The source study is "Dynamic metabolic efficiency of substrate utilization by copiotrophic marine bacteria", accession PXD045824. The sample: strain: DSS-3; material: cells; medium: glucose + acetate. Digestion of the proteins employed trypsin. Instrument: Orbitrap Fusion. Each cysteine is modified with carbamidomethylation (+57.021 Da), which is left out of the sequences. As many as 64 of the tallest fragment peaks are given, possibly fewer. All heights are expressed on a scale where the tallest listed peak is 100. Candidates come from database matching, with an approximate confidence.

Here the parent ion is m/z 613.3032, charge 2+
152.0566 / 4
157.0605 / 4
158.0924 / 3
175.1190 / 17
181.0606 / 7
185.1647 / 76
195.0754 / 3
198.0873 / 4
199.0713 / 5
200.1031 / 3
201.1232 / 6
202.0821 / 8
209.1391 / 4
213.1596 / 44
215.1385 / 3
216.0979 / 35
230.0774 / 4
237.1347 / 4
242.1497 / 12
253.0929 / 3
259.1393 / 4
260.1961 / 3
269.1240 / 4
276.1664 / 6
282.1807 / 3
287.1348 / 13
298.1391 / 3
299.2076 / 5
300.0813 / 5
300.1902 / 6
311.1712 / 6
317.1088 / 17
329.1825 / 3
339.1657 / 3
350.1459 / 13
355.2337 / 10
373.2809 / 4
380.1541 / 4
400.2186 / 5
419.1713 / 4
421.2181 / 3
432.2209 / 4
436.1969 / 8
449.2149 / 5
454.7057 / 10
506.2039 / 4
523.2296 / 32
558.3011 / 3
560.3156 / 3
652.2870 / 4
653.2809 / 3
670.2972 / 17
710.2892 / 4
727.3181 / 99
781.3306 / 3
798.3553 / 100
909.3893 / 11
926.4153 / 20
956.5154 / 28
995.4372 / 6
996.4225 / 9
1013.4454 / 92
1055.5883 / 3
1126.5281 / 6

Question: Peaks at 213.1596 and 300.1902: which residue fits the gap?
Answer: Here the gap is 87.0306, a match for serine (S) with its residue mass of 87.0320.

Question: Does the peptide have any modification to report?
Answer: Negative.

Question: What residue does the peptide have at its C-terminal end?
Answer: R = arginine.

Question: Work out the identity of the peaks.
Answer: 175.1190 (y1), 276.1664 (y2), 436.1969 (y3), 523.2296 (y4), 670.2972 (y5), 727.3181 (y6), 798.3553 (y7), 926.4153 (y8), 1013.4454 (y9), 1126.5281 (y10), 213.1596 (b2), 300.1902 (b3), 158.0924 (y1-NH3), 259.1393 (y2-NH3), 419.1713 (y3-NH3), 506.2039 (y4-NH3), 652.2870 (y5-H2O), 710.2892 (y6-NH3), 781.3306 (y7-NH3), 909.3893 (y8-NH3), 454.7057 (y8-H2O 2+), 995.4372 (y9-H2O), 996.4225 (y9-NH3), 282.1807 (b3-H2O), 185.1647 (a2), 198.0873 (internal SQ-H2O), 200.1031 (internal QA), 201.1232 (internal LS), 216.0979 (internal SQ), 269.1240 (internal SQA-H2O), 287.1348 (internal SQA), 311.1712 (internal LSQ-H2O), 329.1825 (internal LSQ), 400.2186 (internal LSQA)

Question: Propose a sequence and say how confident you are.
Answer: VLSQAGFSCTR (confidence 99%)
Probable co-eluting peptide: SNDLPDHVPAEVKQER, charge 3, m/z 611.97; its peaks: 202.0821 (b2), 317.1088 (b3), 432.2209 (y3), 560.3156 (y4), 956.5154 (y8), 1055.5883 (y9)